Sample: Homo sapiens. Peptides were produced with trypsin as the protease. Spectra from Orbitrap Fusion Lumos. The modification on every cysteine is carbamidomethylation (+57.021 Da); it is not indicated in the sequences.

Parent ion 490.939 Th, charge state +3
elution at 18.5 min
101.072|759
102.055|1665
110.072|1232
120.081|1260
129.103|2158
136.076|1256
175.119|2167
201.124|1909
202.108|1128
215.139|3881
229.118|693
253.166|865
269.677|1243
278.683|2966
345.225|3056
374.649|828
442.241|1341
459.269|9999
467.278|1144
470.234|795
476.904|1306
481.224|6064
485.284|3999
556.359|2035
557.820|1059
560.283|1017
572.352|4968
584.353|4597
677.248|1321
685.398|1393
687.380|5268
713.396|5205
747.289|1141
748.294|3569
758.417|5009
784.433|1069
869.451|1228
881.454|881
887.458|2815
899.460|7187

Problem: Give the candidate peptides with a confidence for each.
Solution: LRQSVEADINGLR (99%)

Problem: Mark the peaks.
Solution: 101.072 [imm(Q)], 102.055 [imm(E)], 175.119 [y1+], 201.124 [int(VE-CO)], 229.118 [int(VE)], 253.166 [b2-NH3+], 345.225 [y3+], 442.241 [y4-NH3+], 459.269 [y4+], 467.278 [b4-H2O+], 485.284 [b4+], 556.359 [a5+], 572.352 [y5+], 584.353 [b5+], 685.398 [a6+], 687.380 [y6+], 713.396 [b6+], 758.417 [y7+], 784.433 [b7+], 869.451 [y8-H2O+], 881.454 [b8-H2O+], 887.458 [y8+], 899.460 [b8+]

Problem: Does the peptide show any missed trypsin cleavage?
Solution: The peptide has 1, after R2.

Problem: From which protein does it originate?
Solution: Keratin, type I cytoskeletal 24 (KRT24, Q2M2I5), residues 240 to 252 (not unique: other genes encoding it, 2).

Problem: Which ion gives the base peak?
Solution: The ion y4+ accounts for m/z 459.269: the last 4 residues (NGLR), charge 1+.

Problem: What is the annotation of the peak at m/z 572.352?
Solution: m/z 572.352 corresponds to y5+, i.e. the last 5 residues (INGLR), charge 1+.